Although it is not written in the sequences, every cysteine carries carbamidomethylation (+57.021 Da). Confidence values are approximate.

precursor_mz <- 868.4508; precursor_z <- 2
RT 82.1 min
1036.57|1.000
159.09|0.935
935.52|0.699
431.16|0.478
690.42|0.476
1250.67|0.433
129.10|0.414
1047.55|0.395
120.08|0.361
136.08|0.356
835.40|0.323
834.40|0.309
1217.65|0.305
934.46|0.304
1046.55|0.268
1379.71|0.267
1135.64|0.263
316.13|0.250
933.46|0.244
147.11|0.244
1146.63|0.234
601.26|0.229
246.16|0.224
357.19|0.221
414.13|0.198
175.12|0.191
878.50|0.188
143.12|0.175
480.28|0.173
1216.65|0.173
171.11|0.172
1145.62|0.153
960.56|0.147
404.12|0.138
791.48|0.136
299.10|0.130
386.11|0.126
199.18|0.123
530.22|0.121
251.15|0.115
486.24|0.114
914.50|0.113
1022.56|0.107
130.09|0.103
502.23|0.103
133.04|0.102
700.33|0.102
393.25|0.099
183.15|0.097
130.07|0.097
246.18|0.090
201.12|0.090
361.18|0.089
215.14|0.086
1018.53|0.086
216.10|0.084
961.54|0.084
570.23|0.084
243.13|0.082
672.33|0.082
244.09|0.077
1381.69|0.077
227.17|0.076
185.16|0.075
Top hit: AVWEDVTGSTPLSFVK
Reliability: firm, 99%
Bond coverage: 13 of 15
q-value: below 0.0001
Precursor neutral mass: 1734.887 Da
Residues the ladder does not order: A1-V2, P11-L12
Assignments:
1036.57|1.000 y10
159.09|0.935 Imm-W
935.52|0.699 y9
431.16|0.478 int. WED
690.42|0.476 y6
1250.67|0.433 y12
129.10|0.414 y1-H2O
1047.55|0.395 ?
120.08|0.361 Imm-F
136.08|0.356 ?
835.40|0.323 ?
834.40|0.309 ?
1217.65|0.305 ?
934.46|0.304 ?
1046.55|0.268 ?
1379.71|0.267 y13
1135.64|0.263 y11
316.13|0.250 int. WE
933.46|0.244 ?
147.11|0.244 y1
1146.63|0.234 ?
601.26|0.229 b5
246.16|0.224 ?
357.19|0.221 b3
414.13|0.198 ?
175.12|0.191 ?
878.50|0.188 y8
143.12|0.175 a2
480.28|0.173 y4
1216.65|0.173 ?
171.11|0.172 b2
1145.62|0.153 ?
960.56|0.147 ?
404.12|0.138 ?
791.48|0.136 y7
299.10|0.130 ?
386.11|0.126 ?
199.18|0.123 ?
530.22|0.121 int. VWED
251.15|0.115 ?
486.24|0.114 b4
914.50|0.113 ?
1022.56|0.107 ?
130.09|0.103 y1-NH3
502.23|0.103 ?
133.04|0.102 ?
700.33|0.102 b6
393.25|0.099 y3
183.15|0.097 ?
130.07|0.097 ?
246.18|0.090 y2
201.12|0.090 int. VT
361.18|0.089 ?
215.14|0.086 ?
1018.53|0.086 ?
216.10|0.084 ?
961.54|0.084 ?
570.23|0.084 ?
243.13|0.082 ?
672.33|0.082 ?
244.09|0.077 ?
1381.69|0.077 ?
227.17|0.076 ?
185.16|0.075 ?
Likely also present: ENCIAVIVGTVTDDAR (2+, m/z 866.93): y1 175.12, b2 244.09, y2 246.16, y3 361.18, b3 404.12, y8 834.40, y9 933.46, y10 1046.55, y11 1145.62, y12 1216.65

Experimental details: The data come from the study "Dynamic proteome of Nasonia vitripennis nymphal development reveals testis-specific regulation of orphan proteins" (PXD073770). Organism(s): Nasonia vitripennis. Digestion of the proteins employed trypsin. Instrument | Q Exactive HF.